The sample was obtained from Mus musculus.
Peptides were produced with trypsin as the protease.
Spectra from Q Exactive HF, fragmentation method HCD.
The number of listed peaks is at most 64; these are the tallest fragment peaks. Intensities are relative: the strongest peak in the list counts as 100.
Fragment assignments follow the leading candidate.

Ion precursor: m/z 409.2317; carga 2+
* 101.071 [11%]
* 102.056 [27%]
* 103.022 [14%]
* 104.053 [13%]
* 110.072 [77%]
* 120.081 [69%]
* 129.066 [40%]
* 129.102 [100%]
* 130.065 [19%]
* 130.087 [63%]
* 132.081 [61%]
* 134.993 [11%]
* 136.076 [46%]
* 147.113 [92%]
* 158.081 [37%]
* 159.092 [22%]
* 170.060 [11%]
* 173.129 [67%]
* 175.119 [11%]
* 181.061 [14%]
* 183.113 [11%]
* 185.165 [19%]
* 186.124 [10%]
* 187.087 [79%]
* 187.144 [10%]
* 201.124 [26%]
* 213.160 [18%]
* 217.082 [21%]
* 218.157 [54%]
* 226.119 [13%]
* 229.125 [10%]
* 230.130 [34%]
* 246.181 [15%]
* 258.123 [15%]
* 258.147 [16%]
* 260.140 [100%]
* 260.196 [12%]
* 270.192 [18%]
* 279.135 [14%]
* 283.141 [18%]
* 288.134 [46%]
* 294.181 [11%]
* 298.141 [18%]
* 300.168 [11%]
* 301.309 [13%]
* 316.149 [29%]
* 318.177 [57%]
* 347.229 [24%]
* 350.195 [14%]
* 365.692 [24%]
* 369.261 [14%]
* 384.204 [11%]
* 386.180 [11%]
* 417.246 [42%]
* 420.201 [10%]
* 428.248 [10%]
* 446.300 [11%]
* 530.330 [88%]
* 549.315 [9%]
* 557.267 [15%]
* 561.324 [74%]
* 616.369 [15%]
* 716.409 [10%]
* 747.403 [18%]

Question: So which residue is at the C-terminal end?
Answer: Lysine, symbol K.

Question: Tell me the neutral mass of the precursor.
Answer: Mass (neutral) 816.449 Da, computed as (m/z − 1.00728) × 2.

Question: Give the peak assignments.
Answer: y1-H2O (129.102) | y1-NH3 (130.087) | y1 (147.113) | imm(W) (159.092) | a2 (260.140) | b2 (288.134) | y3-H2O (300.168) | y3 (318.177) | y6-NH3 2+ (350.195) | y4 (417.246) | y5 (530.330) | y6 (716.409)

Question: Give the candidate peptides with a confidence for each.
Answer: {"TWLVGNK": "99%"}
Likely interfering peptide: AWDVTVK (2+, m/z 409.72): y2 (246.181) | b2 (258.123) | y3 (347.229) | y4 (446.300) | y5 (561.324) | y6 (747.403)